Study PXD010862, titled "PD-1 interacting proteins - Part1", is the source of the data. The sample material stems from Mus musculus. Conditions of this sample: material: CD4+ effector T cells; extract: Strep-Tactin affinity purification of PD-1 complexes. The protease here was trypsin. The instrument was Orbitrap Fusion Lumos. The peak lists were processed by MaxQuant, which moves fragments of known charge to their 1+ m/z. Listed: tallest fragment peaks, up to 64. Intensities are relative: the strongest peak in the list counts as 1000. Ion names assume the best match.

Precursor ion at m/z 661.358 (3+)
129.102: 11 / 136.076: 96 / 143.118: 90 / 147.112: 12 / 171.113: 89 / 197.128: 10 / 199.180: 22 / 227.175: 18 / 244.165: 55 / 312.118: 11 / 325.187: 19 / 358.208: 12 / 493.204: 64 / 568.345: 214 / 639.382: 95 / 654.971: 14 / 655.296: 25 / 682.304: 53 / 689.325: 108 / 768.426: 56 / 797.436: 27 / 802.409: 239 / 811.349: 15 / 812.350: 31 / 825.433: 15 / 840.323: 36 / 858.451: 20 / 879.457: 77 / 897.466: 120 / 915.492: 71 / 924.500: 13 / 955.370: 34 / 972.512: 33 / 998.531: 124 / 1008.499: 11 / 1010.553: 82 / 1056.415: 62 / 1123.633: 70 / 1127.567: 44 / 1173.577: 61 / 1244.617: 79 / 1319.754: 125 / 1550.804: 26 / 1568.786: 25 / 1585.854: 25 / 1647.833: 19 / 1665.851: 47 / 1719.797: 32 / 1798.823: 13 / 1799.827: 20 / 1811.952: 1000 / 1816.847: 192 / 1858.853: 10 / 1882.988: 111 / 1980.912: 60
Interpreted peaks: 147.112 [y1] | 244.165 [y2] | 358.208 [y3] | 568.345 [y5] | 639.382 [y6] | 768.426 [y7] | 897.466 [y8] | 1010.553 [y9] | 1123.633 [y10] | 1319.754 [y12] | 1585.854 [y14] | 1811.952 [y16] | 1882.988 [y17] | 171.113 [b2] | 972.512 [b9] | 129.102 [y1-H2O] | 879.457 [y8-H2O] | 143.118 [a2] | 197.128 [int. PV] | 199.180 [int. LL-CO] | 227.175 [int. LL] | 325.187 [int. PLN] | 493.204 [int. PEEH] | 689.325 [int. PEEHPV]
Hits:
1. VAPEEHPVLLT(+27.99)EAPLNPK 90%
PTMs: formylation on T11; Molecular formula: C90H144N22O28; Theoretical neutral mass: 1981.0520 Da; Bonds covered: 13 of 17; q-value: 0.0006; Precursor neutral mass: 1981.052 Da; Residues the ladder does not order: P3-E4, E5-H6, P7-V8, P14-L15